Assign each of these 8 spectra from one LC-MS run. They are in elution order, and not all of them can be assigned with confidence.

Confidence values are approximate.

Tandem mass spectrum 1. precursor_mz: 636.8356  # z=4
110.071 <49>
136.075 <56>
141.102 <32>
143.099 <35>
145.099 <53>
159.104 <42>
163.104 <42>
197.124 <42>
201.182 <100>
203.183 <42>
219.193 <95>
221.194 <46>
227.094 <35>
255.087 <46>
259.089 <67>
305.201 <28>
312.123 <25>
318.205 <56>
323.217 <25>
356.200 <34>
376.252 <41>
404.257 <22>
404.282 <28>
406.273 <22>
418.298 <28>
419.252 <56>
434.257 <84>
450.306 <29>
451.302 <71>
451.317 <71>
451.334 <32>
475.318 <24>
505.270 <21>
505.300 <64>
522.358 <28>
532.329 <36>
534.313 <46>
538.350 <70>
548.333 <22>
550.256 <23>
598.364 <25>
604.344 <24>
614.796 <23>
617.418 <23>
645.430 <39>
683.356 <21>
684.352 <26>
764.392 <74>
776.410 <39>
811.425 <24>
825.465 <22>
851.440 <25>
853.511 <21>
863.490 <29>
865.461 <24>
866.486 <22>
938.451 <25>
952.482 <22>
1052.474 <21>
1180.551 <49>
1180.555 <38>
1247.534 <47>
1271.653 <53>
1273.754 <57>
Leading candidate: [iTRAQ8plex]-EAMQSSNQLLDVAFAPSK[iTRAQ8plex]
Certainty: 99%
Next best: none found
Fragment matches:
110.071 <49> (none)
136.075 <56> (none)
141.102 <32> (none)
143.099 <35> (none)
145.099 <53> (none)
159.104 <42> (none)
163.104 <42> (none)
197.124 <42> (none)
201.182 <100> (none)
203.183 <42> (none)
219.193 <95> (none)
221.194 <46> (none)
227.094 <35> (none)
255.087 <46> (none)
259.089 <67> (none)
305.201 <28> (none)
312.123 <25> (none)
318.205 <56> (y3++)
323.217 <25> (none)
356.200 <34> (none)
376.252 <41> (none)
404.257 <22> (none)
404.282 <28> (none)
406.273 <22> (none)
418.298 <28> (none)
419.252 <56> (none)
434.257 <84> (b1)
450.306 <29> (none)
451.302 <71> (none)
451.317 <71> (y1)
451.334 <32> (none)
475.318 <24> (none)
505.270 <21> (none)
505.300 <64> (b2)
522.358 <28> (none)
532.329 <36> (none)
534.313 <46> (none)
538.350 <70> (y2)
548.333 <22> (none)
550.256 <23> (none)
598.364 <25> (none)
604.344 <24> (none)
614.796 <23> (none)
617.418 <23> (none)
645.430 <39> (none)
683.356 <21> (none)
684.352 <26> (none)
764.392 <74> (b4)
776.410 <39> (none)
811.425 <24> (none)
825.465 <22> (none)
851.440 <25> (none)
853.511 <21> (y5)
863.490 <29> (none)
865.461 <24> (none)
866.486 <22> (none)
938.451 <25> (b6)
952.482 <22> (none)
1052.474 <21> (none)
1180.551 <49> (none)
1180.555 <38> (b8)
1247.534 <47> (none)
1271.653 <53> (none)
1273.754 <57> (none)

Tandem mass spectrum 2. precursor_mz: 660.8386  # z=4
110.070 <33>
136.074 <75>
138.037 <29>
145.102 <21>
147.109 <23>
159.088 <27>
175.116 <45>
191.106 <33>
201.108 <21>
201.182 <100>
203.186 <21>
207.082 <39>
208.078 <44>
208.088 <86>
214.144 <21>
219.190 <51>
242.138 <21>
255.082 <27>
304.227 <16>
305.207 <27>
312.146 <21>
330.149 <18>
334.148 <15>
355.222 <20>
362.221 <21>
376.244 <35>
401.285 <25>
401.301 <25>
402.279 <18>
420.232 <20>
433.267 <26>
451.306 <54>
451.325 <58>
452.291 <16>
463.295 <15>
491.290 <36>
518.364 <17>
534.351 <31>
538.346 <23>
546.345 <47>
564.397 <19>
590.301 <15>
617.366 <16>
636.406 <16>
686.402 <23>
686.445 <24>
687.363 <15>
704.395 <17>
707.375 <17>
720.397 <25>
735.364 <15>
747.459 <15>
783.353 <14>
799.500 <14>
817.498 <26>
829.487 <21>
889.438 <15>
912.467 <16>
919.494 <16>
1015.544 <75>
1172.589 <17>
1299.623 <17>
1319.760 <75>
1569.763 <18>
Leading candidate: [iTRAQ8plex]-AGLASLYQDGSM[Oxidation]LTFEGQK[iTRAQ8plex]
Certainty: 90%
Next best: none found
Fragment matches:
110.070 <33> (none)
136.074 <75> (Imm-Y)
138.037 <29> (none)
145.102 <21> (none)
147.109 <23> (none)
159.088 <27> (none)
175.116 <45> (none)
191.106 <33> (none)
201.108 <21> (none)
201.182 <100> (none)
203.186 <21> (none)
207.082 <39> (none)
208.078 <44> (none)
208.088 <86> (none)
214.144 <21> (none)
219.190 <51> (none)
242.138 <21> (none)
255.082 <27> (none)
304.227 <16> (none)
305.207 <27> (tag ion)
312.146 <21> (none)
330.149 <18> (none)
334.148 <15> (none)
355.222 <20> (none)
362.221 <21> (none)
376.244 <35> (b1)
401.285 <25> (none)
401.301 <25> (none)
402.279 <18> (none)
420.232 <20> (none)
433.267 <26> (b2)
451.306 <54> (none)
451.325 <58> (y1)
452.291 <16> (none)
463.295 <15> (none)
491.290 <36> (none)
518.364 <17> (a3)
534.351 <31> (none)
538.346 <23> (none)
546.345 <47> (b3)
564.397 <19> (none)
590.301 <15> (none)
617.366 <16> (none)
636.406 <16> (y3)
686.402 <23> (b5-H2O)
686.445 <24> (none)
687.363 <15> (none)
704.395 <17> (none)
707.375 <17> (none)
720.397 <25> (none)
735.364 <15> (none)
747.459 <15> (none)
783.353 <14> (none)
799.500 <14> (b6-H2O)
817.498 <26> (b6)
829.487 <21> (none)
889.438 <15> (none)
912.467 <16> (none)
919.494 <16> (none)
1015.544 <75> (none)
1172.589 <17> (none)
1299.623 <17> (none)
1319.760 <75> (none)
1569.763 <18> (none)

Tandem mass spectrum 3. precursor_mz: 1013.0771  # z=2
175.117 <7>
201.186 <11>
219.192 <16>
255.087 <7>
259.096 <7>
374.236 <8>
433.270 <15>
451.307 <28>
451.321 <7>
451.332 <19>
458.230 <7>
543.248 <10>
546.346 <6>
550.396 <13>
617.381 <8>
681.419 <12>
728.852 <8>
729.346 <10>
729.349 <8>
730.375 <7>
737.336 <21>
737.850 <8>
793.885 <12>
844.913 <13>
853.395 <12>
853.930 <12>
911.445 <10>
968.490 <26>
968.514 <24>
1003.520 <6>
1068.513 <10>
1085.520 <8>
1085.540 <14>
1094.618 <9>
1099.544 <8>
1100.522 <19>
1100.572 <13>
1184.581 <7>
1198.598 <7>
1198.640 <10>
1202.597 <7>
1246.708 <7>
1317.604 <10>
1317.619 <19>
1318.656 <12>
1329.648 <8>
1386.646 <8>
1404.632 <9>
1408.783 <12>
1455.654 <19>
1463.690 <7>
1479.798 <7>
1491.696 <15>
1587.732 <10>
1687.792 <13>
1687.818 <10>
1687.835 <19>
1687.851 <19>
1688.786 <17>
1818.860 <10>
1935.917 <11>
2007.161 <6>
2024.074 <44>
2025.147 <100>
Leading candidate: [iTRAQ8plex]-QIAYGSVAPFALLQSR
Certainty: 70%
Next best: none found
Fragment matches:
175.117 <7> (y1)
201.186 <11> (none)
219.192 <16> (none)
255.087 <7> (none)
259.096 <7> (none)
374.236 <8> (none)
433.270 <15> (b1)
451.307 <28> (none)
451.321 <7> (none)
451.332 <19> (none)
458.230 <7> (none)
543.248 <10> (none)
546.346 <6> (b2)
550.396 <13> (none)
617.381 <8> (b3)
681.419 <12> (none)
728.852 <8> (none)
729.346 <10> (none)
729.349 <8> (none)
730.375 <7> (none)
737.336 <21> (none)
737.850 <8> (none)
793.885 <12> (none)
844.913 <13> (none)
853.395 <12> (none)
853.930 <12> (none)
911.445 <10> (none)
968.490 <26> (none)
968.514 <24> (none)
1003.520 <6> (none)
1068.513 <10> (none)
1085.520 <8> (none)
1085.540 <14> (none)
1094.618 <9> (b8)
1099.544 <8> (none)
1100.522 <19> (none)
1100.572 <13> (none)
1184.581 <7> (none)
1198.598 <7> (none)
1198.640 <10> (none)
1202.597 <7> (none)
1246.708 <7> (none)
1317.604 <10> (none)
1317.619 <19> (none)
1318.656 <12> (none)
1329.648 <8> (none)
1386.646 <8> (none)
1404.632 <9> (none)
1408.783 <12> (y13)
1455.654 <19> (none)
1463.690 <7> (none)
1479.798 <7> (y14)
1491.696 <15> (none)
1587.732 <10> (none)
1687.792 <13> (none)
1687.818 <10> (none)
1687.835 <19> (none)
1687.851 <19> (none)
1688.786 <17> (none)
1818.860 <10> (none)
1935.917 <11> (none)
2007.161 <6> (none)
2024.074 <44> (none)
2025.147 <100> (prec)

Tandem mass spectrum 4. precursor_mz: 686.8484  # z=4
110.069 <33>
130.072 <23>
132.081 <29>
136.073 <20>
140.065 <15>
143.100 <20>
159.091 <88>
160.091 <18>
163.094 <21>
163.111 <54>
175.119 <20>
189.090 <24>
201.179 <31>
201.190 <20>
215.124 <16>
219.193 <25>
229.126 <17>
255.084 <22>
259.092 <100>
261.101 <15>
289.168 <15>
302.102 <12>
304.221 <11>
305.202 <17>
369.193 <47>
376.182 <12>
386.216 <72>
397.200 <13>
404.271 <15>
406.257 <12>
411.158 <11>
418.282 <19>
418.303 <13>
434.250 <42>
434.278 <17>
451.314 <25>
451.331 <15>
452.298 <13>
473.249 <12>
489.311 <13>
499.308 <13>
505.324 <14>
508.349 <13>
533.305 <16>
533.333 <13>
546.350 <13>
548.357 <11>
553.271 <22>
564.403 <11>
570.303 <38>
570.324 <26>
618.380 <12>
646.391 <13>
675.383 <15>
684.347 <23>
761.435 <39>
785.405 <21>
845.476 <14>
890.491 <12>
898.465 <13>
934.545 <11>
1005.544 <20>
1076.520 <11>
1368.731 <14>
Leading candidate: [iTRAQ8plex]-IQESTAALAAADDWVLTNPPSNR
Certainty: 90%
Next best: none found
Fragment matches:
110.069 <33> (none)
130.072 <23> (none)
132.081 <29> (none)
136.073 <20> (none)
140.065 <15> (none)
143.100 <20> (none)
159.091 <88> (Imm-W)
160.091 <18> (none)
163.094 <21> (none)
163.111 <54> (none)
175.119 <20> (y1)
189.090 <24> (none)
201.179 <31> (none)
201.190 <20> (none)
215.124 <16> (none)
219.193 <25> (none)
229.126 <17> (none)
255.084 <22> (none)
259.092 <100> (none)
261.101 <15> (none)
289.168 <15> (none)
302.102 <12> (int. ADD)
304.221 <11> (none)
305.202 <17> (none)
369.193 <47> (none)
376.182 <12> (none)
386.216 <72> (none)
397.200 <13> (none)
404.271 <15> (none)
406.257 <12> (none)
411.158 <11> (none)
418.282 <19> (none)
418.303 <13> (b1)
434.250 <42> (none)
434.278 <17> (none)
451.314 <25> (none)
451.331 <15> (none)
452.298 <13> (none)
473.249 <12> (y4)
489.311 <13> (none)
499.308 <13> (none)
505.324 <14> (none)
508.349 <13> (none)
533.305 <16> (none)
533.333 <13> (none)
546.350 <13> (b2)
548.357 <11> (none)
553.271 <22> (y5-NH3)
564.403 <11> (none)
570.303 <38> (y5)
570.324 <26> (none)
618.380 <12> (none)
646.391 <13> (none)
675.383 <15> (none)
684.347 <23> (y6)
761.435 <39> (none)
785.405 <21> (y7)
845.476 <14> (b5-H2O)
890.491 <12> (none)
898.465 <13> (y8)
934.545 <11> (none)
1005.544 <20> (b7)
1076.520 <11> (none)
1368.731 <14> (none)

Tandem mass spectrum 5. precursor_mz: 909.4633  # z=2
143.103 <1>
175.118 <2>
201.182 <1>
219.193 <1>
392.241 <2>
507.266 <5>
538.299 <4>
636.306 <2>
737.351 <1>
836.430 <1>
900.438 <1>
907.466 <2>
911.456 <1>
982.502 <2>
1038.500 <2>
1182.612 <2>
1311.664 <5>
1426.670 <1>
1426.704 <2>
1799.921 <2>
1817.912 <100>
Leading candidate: [iTRAQ8plex]-SDETVAMIESYLR
Certainty: 99%
Next best: none found
Fragment matches:
143.103 <1> (none)
175.118 <2> (y1)
201.182 <1> (none)
219.193 <1> (none)
392.241 <2> (b1)
507.266 <5> (b2)
538.299 <4> (y4)
636.306 <2> (b3)
737.351 <1> (b4)
836.430 <1> (b5)
900.438 <1> (none)
907.466 <2> (b6)
911.456 <1> (y7)
982.502 <2> (y8)
1038.500 <2> (b7)
1182.612 <2> (y10)
1311.664 <5> (y11)
1426.670 <1> (none)
1426.704 <2> (y12)
1799.921 <2> (none)
1817.912 <100> (prec)

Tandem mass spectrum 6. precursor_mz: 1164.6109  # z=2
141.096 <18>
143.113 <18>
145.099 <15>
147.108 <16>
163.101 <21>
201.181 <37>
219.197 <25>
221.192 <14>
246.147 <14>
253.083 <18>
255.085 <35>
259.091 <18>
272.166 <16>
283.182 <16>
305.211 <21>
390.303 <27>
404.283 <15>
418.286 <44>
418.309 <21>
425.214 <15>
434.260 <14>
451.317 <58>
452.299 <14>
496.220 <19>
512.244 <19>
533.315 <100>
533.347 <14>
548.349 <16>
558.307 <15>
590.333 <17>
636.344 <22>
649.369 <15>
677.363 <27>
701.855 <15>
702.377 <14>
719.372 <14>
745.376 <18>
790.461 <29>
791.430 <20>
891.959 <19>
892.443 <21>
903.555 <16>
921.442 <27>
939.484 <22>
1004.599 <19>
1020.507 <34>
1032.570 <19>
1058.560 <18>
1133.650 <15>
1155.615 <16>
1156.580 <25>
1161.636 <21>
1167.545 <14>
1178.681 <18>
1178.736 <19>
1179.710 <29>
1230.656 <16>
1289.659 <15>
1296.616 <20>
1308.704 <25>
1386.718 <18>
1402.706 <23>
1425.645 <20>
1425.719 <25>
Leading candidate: [iTRAQ8plex]-LDGSILEEFVAENYTAPR
Certainty: 90%
Next best: none found
Fragment matches:
141.096 <18> (none)
143.113 <18> (none)
145.099 <15> (none)
147.108 <16> (none)
163.101 <21> (none)
201.181 <37> (none)
219.197 <25> (none)
221.192 <14> (none)
246.147 <14> (none)
253.083 <18> (none)
255.085 <35> (none)
259.091 <18> (none)
272.166 <16> (none)
283.182 <16> (none)
305.211 <21> (tag ion)
390.303 <27> (a1)
404.283 <15> (none)
418.286 <44> (none)
418.309 <21> (none)
425.214 <15> (none)
434.260 <14> (none)
451.317 <58> (none)
452.299 <14> (none)
496.220 <19> (none)
512.244 <19> (none)
533.315 <100> (b2)
533.347 <14> (none)
548.349 <16> (none)
558.307 <15> (none)
590.333 <17> (none)
636.344 <22> (none)
649.369 <15> (none)
677.363 <27> (none)
701.855 <15> (none)
702.377 <14> (none)
719.372 <14> (none)
745.376 <18> (none)
790.461 <29> (b5)
791.430 <20> (none)
891.959 <19> (none)
892.443 <21> (none)
903.555 <16> (b6)
921.442 <27> (y8)
939.484 <22> (none)
1004.599 <19> (none)
1020.507 <34> (y9)
1032.570 <19> (b7)
1058.560 <18> (none)
1133.650 <15> (none)
1155.615 <16> (prec-H2O++)
1156.580 <25> (none)
1161.636 <21> (b8)
1167.545 <14> (none)
1178.681 <18> (none)
1178.736 <19> (none)
1179.710 <29> (none)
1230.656 <16> (none)
1289.659 <15> (none)
1296.616 <20> (y11)
1308.704 <25> (b9)
1386.718 <18> (none)
1402.706 <23> (none)
1425.645 <20> (y12)
1425.719 <25> (none)

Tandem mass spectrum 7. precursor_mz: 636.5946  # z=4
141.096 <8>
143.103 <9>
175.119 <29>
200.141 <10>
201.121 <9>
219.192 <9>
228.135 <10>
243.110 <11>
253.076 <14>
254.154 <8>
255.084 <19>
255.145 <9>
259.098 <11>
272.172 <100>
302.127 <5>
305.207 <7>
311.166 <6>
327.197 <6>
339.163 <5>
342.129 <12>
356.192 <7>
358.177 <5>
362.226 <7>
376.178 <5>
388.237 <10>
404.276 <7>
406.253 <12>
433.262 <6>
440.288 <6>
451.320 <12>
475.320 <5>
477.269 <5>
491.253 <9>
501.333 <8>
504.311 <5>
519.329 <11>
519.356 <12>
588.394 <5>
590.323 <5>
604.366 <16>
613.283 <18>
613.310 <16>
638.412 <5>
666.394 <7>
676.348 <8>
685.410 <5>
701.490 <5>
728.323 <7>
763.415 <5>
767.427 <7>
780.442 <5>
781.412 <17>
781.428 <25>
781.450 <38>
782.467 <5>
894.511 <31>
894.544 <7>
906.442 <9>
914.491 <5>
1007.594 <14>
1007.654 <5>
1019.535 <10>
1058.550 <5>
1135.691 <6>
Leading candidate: [iTRAQ8plex]-TLFDLLQNIVLIQDPEDPR
Certainty: 90%
Next best: none found
Fragment matches:
141.096 <8> (none)
143.103 <9> (none)
175.119 <29> (y1)
200.141 <10> (none)
201.121 <9> (none)
219.192 <9> (none)
228.135 <10> (none)
243.110 <11> (none)
253.076 <14> (none)
254.154 <8> (none)
255.084 <19> (none)
255.145 <9> (y2-NH3)
259.098 <11> (none)
272.172 <100> (y2)
302.127 <5> (none)
305.207 <7> (none)
311.166 <6> (none)
327.197 <6> (none)
339.163 <5> (none)
342.129 <12> (int. DPE)
356.192 <7> (int. LQN)
358.177 <5> (none)
362.226 <7> (none)
376.178 <5> (none)
388.237 <10> (none)
404.276 <7> (none)
406.253 <12> (b1)
433.262 <6> (none)
440.288 <6> (none)
451.320 <12> (none)
475.320 <5> (none)
477.269 <5> (none)
491.253 <9> (none)
501.333 <8> (b2-H2O)
504.311 <5> (none)
519.329 <11> (none)
519.356 <12> (none)
588.394 <5> (none)
590.323 <5> (none)
604.366 <16> (none)
613.283 <18> (y5)
613.310 <16> (none)
638.412 <5> (a3)
666.394 <7> (none)
676.348 <8> (none)
685.410 <5> (none)
701.490 <5> (none)
728.323 <7> (y6)
763.415 <5> (b4-H2O)
767.427 <7> (none)
780.442 <5> (none)
781.412 <17> (none)
781.428 <25> (none)
781.450 <38> (b4)
782.467 <5> (none)
894.511 <31> (b5)
894.544 <7> (none)
906.442 <9> (none)
914.491 <5> (none)
1007.594 <14> (b6)
1007.654 <5> (none)
1019.535 <10> (none)
1058.550 <5> (none)
1135.691 <6> (none)

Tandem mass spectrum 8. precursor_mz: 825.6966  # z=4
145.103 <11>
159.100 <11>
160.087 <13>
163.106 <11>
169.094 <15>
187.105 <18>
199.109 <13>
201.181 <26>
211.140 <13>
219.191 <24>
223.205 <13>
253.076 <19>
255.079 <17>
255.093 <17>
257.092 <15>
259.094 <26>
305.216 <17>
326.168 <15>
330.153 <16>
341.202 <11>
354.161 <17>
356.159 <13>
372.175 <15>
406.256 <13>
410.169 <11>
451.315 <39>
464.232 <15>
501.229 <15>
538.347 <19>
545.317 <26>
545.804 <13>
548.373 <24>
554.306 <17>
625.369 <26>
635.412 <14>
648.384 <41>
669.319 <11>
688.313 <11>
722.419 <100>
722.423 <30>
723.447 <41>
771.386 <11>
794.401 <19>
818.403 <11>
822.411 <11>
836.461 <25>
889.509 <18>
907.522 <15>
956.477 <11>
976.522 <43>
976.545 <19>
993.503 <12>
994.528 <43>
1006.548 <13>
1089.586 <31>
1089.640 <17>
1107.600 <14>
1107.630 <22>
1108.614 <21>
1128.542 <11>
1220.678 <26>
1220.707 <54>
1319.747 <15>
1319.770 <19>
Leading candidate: [iTRAQ8plex]-TLESTASLIVSEIEEIGVDSSIPSSK[iTRAQ8plex]
Certainty: 90%
Next best: none found
Fragment matches:
145.103 <11> (none)
159.100 <11> (none)
160.087 <13> (none)
163.106 <11> (none)
169.094 <15> (none)
187.105 <18> (none)
199.109 <13> (none)
201.181 <26> (none)
211.140 <13> (none)
219.191 <24> (none)
223.205 <13> (none)
253.076 <19> (none)
255.079 <17> (none)
255.093 <17> (none)
257.092 <15> (none)
259.094 <26> (none)
305.216 <17> (none)
326.168 <15> (none)
330.153 <16> (none)
341.202 <11> (none)
354.161 <17> (int. EIE-H2O)
356.159 <13> (none)
372.175 <15> (int. EIE)
406.256 <13> (b1)
410.169 <11> (none)
451.315 <39> (y1)
464.232 <15> (none)
501.229 <15> (none)
538.347 <19> (y2)
545.317 <26> (none)
545.804 <13> (none)
548.373 <24> (none)
554.306 <17> (none)
625.369 <26> (y3)
635.412 <14> (none)
648.384 <41> (b3)
669.319 <11> (none)
688.313 <11> (none)
722.419 <100> (none)
722.423 <30> (y4)
723.447 <41> (none)
771.386 <11> (none)
794.401 <19> (none)
818.403 <11> (none)
822.411 <11> (none)
836.461 <25> (b5)
889.509 <18> (none)
907.522 <15> (none)
956.477 <11> (none)
976.522 <43> (b7-H2O)
976.545 <19> (none)
993.503 <12> (none)
994.528 <43> (b7)
1006.548 <13> (none)
1089.586 <31> (b8-H2O)
1089.640 <17> (none)
1107.600 <14> (y8-NH3)
1107.630 <22> (b8)
1108.614 <21> (none)
1128.542 <11> (none)
1220.678 <26> (none)
1220.707 <54> (b9)
1319.747 <15> (none)
1319.770 <19> (b10)

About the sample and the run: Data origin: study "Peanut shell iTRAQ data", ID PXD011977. organism=Arachis hypogaea. The sample: run type: fraction series; material: shell; extract: high-pH reversed-phase peptide fraction; itraq channels: mixed treatment conditions. Digestion: trypsin. Acquisition instrument: TripleTOF 5600.